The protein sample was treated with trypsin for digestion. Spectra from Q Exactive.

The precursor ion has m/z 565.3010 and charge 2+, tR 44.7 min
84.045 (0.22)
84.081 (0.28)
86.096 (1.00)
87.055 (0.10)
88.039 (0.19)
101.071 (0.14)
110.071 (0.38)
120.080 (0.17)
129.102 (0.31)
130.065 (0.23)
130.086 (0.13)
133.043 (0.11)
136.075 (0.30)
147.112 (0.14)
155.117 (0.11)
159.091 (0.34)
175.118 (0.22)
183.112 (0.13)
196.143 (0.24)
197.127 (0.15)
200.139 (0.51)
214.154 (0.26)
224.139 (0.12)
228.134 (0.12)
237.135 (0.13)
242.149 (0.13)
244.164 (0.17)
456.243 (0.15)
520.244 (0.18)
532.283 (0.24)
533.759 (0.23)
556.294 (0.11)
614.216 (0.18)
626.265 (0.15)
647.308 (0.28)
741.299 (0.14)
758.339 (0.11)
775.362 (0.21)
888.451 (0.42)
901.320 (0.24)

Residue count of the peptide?
10 residues long.

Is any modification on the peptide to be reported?
No, none.

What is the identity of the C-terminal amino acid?
Arginine, written R.

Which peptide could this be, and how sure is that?
1) QILQDSVNGR 99%

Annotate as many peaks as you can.
175.118 -> y1; 532.283 -> y5; 647.308 -> y6; 775.362 -> y7; 888.451 -> y8; 242.149 -> b2; 758.339 -> y7-NH3; 224.139 -> b2-H2O; 101.071 -> a1; 214.154 -> a2; 556.294 -> parent-H2O++; 84.045 -> Q-NH3 immonium; 86.096 -> L/I immonium; 87.055 -> N immonium; 88.039 -> D immonium

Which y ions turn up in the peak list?
y1, y5, y6, y7 and y8.

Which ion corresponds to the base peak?
The signal at m/z 86.096 is annotated L/I immonium: the immonium ion of leucine or isoleucine.

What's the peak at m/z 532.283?
m/z 532.283 = y5; the last 5 residues (SVNGR), charge 1+.